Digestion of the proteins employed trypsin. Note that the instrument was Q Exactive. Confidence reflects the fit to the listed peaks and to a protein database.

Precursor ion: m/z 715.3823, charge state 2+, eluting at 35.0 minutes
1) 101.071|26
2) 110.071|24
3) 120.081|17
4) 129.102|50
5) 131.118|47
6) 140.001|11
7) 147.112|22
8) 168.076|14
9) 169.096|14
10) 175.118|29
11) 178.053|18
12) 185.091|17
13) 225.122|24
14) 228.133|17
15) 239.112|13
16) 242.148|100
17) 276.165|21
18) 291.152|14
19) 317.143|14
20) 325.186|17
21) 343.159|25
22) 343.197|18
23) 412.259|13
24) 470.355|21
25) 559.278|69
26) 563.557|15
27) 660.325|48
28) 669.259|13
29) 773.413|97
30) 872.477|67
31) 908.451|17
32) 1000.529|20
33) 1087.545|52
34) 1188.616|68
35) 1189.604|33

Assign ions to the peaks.
101.071 immonium Q; 175.118 y(1); 225.122 b(2)-NH3; 228.133 internal-QV; 242.148 b(2); 276.165 y(2); 317.143 internal-QTS; 325.186 b(3)-H2O; 343.197 b(3); 559.278 y(5); 660.325 y(6); 773.413 y(7); 872.477 y(8); 1000.529 y(9); 1188.616 y(11)

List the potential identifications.
LQTSQVITPGETR (99%)

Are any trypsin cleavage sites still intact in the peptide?
Count: 0.